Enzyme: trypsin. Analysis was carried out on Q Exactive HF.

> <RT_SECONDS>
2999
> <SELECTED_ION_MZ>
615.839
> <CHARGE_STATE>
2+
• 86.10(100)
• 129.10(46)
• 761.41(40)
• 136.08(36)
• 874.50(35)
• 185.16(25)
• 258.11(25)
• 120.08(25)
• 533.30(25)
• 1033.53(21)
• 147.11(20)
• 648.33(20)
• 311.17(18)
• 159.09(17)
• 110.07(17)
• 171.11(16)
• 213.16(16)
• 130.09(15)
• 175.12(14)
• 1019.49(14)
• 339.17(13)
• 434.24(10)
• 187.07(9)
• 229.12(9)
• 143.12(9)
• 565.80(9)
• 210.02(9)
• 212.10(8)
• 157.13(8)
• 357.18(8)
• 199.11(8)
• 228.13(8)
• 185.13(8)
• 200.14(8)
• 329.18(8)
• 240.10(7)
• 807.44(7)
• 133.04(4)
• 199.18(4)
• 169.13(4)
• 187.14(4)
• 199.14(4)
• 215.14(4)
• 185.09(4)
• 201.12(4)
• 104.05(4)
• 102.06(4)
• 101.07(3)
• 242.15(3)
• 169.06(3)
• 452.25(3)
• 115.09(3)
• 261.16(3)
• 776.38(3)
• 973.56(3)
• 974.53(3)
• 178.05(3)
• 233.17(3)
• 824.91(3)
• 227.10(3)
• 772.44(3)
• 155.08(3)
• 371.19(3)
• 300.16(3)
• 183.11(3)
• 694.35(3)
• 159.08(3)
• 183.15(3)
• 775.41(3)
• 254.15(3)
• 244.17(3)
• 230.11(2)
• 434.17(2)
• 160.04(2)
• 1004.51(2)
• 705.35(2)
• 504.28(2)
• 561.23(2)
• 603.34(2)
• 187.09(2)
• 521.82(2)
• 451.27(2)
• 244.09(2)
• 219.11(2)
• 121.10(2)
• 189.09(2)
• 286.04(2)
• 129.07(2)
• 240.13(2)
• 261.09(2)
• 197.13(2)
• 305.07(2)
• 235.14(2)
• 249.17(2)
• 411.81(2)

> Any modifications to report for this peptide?
No modification to report.

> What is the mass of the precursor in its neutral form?
1229.663 Da, found by subtracting 1.00728 from the m/z and multiplying the difference by 2.

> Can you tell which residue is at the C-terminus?
Residue: arginine (R).

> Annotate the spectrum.
y(1) +R 175.12, y(4) +GTT 434.24, y(5) +V 533.30, y(6) +D 648.33, y(7) +I 761.41, y(8) +I 874.50, y(9) +V 973.56, b(2) +EG 187.07, b(3) +A 258.11, b(4) +V 357.18, b(2)-H2O 169.06, b(3)-H2O 240.10, b(4)-H2O 339.17, b(5)-H2O 452.25, a(1) 102.06, a(2) 159.08, a(3) 230.11, a(4) 329.18, int GAV 228.13, imm. L/I 86.10

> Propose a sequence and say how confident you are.
1) EGAVIIDVGTTR [very strong]

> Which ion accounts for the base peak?
The ion imm. L/I gives the peak at m/z 86.10; it corresponds to the immonium ion of leucine or isoleucine.

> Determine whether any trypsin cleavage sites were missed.
None present.

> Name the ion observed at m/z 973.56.
The peak at m/z 973.56 is y(9): the last 9 residues (VIIDVGTTR), charge 1+.